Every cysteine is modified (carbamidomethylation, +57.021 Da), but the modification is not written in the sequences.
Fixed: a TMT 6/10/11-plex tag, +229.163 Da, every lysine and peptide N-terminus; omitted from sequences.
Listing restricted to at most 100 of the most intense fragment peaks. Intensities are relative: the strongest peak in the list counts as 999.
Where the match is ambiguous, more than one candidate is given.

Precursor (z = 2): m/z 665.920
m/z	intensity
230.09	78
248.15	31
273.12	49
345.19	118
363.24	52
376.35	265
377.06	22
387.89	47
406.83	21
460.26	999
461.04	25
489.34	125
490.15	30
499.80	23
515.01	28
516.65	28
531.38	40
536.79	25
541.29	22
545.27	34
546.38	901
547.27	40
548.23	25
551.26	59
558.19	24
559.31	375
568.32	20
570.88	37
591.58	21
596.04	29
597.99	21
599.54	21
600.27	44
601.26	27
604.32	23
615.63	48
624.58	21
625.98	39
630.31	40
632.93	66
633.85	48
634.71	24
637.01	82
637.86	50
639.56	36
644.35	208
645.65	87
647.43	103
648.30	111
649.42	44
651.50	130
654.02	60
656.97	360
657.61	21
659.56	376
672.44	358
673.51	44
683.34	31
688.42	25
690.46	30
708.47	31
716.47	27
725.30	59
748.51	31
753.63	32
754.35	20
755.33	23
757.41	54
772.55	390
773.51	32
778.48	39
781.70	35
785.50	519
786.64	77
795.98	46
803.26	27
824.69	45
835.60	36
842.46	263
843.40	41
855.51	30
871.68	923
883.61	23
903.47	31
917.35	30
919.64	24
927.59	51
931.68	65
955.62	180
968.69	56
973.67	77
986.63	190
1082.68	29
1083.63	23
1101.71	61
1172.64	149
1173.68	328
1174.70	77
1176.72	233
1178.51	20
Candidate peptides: {"DDVLIGLK": "very strong"}
Mods: only the fixed ones; Molecular formula: C55[13C]8H109N11[15N]2O17; Monoisotopic mass: 1329.8273 Da; Bond coverage: 7 of 7; Source protein: 4-hydroxybenzoate polyprenyltransferase, mitochondrial (COQ2, Q96H96); Residues whose order the peaks leave open: none
Peak assignments: 376.35 (y1), 489.34 (y2), 546.38 (y3), 659.56 (y4), 772.55 (y5), 871.68 (y6), 986.63 (y7), 345.19 (b1), 460.26 (b2), 559.31 (b3), 672.44 (b4), 785.50 (b5), 842.46 (b6), 955.62 (b7), 968.69 (y7-H2O), 541.29 (b3-H2O), 531.38 (a3), 644.35 (a4), 656.97 (prec-H2O^2), 490.15 (y2+i), 547.27 (y3+i), 673.51 (b4+i), 773.51 (y5+i), 786.64 (b5+i), 843.40 (b6+i)

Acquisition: Organism(s): Homo sapiens. The protease here was trypsin. Instrument and fragmentation method: Orbitrap Fusion Lumos, CID. Fragment m/z values are accurate only to about 0.5.